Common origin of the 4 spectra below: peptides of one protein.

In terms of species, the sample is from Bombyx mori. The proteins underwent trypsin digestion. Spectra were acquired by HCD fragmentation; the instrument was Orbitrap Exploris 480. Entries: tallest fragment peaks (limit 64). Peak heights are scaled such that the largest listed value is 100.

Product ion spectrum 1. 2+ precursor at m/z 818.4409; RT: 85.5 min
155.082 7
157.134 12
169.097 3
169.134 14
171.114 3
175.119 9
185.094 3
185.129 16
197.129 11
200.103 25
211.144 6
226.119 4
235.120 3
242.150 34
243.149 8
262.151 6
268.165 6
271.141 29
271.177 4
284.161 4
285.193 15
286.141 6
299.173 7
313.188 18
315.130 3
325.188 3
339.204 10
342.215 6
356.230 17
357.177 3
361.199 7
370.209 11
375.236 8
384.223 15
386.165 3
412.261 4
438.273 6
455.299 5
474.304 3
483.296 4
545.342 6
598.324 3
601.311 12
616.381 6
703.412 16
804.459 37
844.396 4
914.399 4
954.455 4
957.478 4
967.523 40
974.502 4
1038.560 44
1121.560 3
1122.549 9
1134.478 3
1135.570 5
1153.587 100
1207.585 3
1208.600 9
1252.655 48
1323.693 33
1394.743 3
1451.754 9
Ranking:
1. LAGAAVDAYTSAAVLSR - 0.99
Peaks accounted for: 1153.587 = y11; 1252.655 = y12; 1038.560 = y10; 967.523 = y9; 804.459 = y8; 242.150 = b3; 1323.693 = y13; 271.141 = int AGAA; 200.103 = int AGA; 313.188 = b4; 356.230 = a5; 703.412 = y7; 185.129 = b2; 384.223 = b5; 285.193 = a4; 157.134 = a2; 175.119 = y1; 1451.754 = y15; 375.236 = y3; 299.173 = int GAAV; 616.381 = y6; 545.342 = y5; 286.141 = int AVD; 262.151 = y2; 455.299 = a6; 1135.570 = y11-H2O; 483.296 = b6; 598.324 = b7; 474.304 = y4; 1394.743 = y14; 357.177 = int AAVD; 171.114 = int AV

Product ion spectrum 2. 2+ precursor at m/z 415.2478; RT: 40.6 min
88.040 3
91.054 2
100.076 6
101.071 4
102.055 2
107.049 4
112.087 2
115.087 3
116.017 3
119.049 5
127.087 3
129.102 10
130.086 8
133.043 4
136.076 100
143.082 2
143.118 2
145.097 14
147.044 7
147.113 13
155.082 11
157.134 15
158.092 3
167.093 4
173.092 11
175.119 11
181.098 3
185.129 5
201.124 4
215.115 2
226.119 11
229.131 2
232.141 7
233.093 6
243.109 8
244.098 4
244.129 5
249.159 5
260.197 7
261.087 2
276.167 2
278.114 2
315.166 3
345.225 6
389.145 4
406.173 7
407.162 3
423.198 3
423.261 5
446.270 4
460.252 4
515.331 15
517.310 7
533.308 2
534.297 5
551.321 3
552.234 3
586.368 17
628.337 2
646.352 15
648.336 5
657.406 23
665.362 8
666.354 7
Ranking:
1. ATAAVGLAR - 0.99
Peaks accounted for: 657.406 = y7; 586.368 = y6; 515.331 = y5; 145.097 = a2; 155.082 = b2-H2O; 226.119 = b3-H2O; 173.092 = b2; 175.119 = y1; 244.129 = b3; 158.092 = y1-NH3; 315.166 = b4; 229.131 = y2-NH3; 112.087 = R-NH3 immonium

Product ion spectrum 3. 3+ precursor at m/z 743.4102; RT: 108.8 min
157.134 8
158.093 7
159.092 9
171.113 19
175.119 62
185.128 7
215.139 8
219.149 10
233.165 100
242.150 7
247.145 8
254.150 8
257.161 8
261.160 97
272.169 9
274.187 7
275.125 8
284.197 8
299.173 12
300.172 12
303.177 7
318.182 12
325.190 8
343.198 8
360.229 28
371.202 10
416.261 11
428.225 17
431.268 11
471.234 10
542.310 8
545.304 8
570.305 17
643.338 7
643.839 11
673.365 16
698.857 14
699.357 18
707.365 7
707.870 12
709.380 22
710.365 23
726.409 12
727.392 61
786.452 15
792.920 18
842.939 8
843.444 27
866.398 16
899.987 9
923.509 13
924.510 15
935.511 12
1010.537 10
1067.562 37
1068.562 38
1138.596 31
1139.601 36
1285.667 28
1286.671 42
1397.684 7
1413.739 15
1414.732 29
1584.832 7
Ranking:
1. LFVALTGIQFAGSHLQELQR - 0.99
Peaks accounted for: 233.165 = a2; 261.160 = b2; 175.119 = y1; 1286.671 = y11 M+1; 1068.562 = y9 M+1; 1067.562 = y9; 1139.601 = y10 M+1; 1138.596 = y10; 360.229 = b3; 1285.667 = y11; 171.113 = int VA; 699.357 = y12-NH3(2+) M+1; 673.365 = y5; 786.452 = y6; 1413.739 = y12; 924.510 = y7 M+1; 698.857 = y12-NH3(2+); 923.509 = y7; 707.870 = y12(2+) M+1; 299.173 = int GIQ; 318.182 = int FVA; 643.839 = y11(2+) M+1; 416.261 = y3; 431.268 = b4; 1010.537 = y8; 219.149 = int FV-CO; 545.304 = y4; 284.197 = int VAL; 247.145 = int FV; 842.939 = y15(2+); 343.198 = int ALTG; 215.139 = int LT; 157.134 = int AL-CO; 242.150 = int IQ; 185.128 = int AL; 707.365 = y12(2+); 303.177 = y2; 643.338 = y11(2+); 158.093 = y1-NH3

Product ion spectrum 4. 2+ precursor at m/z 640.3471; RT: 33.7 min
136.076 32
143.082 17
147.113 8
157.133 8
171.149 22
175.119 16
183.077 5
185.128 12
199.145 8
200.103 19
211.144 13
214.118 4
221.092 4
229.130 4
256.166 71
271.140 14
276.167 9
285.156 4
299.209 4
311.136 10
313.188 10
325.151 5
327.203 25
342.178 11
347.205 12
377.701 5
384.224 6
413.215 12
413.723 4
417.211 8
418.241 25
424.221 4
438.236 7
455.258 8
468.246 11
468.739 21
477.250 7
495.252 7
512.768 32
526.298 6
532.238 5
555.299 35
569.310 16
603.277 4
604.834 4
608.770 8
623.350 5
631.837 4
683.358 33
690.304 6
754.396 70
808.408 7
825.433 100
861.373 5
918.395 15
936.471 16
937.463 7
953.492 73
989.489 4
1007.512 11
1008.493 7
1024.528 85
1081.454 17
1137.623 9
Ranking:
1. AAIAQAAQHAATR - 0.99
Peaks accounted for: 825.433 = y8; 1024.528 = y10; 953.492 = y9; 256.166 = b3; 754.396 = y7; 555.299 = y5; 683.358 = y6; 512.768 = y10(2+); 418.241 = y4; 327.203 = b4; 468.739 = y9-NH3(2+); 200.103 = int AQ; 143.082 = b2; 569.310 = y11(2+); 175.119 = y1; 936.471 = y9-NH3; 271.140 = int AQA; 347.205 = y3; 185.128 = int AI; 413.215 = y8(2+); 342.178 = int AQAA; 1007.512 = y10-NH3; 468.246 = y9-H2O(2+); 313.188 = int IAQ; 276.167 = y2; 1137.623 = y11; 455.258 = b5; 157.133 = int AI-CO; 438.236 = b5-NH3; 477.250 = y9(2+); 808.408 = y8-NH3; 526.298 = b6; 384.224 = int AIAQ; 377.701 = y7(2+); 299.209 = a4; 631.837 = precursor-NH3(2+); 604.834 = y12(2+)

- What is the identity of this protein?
  Very long-chain specific acyl-CoA dehydrogenase, mitochondrial (A0A8R2LU12).

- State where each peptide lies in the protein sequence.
  AAIAQAAQHAATR (325-337), LFVALTGIQFAGSHLQELQR (441-460), ATAAVGLAR (480-488), LAGAAVDAYTSAAVLSR (539-555).

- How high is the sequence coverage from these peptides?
  Together they cover 59 out of 625 residues (9%).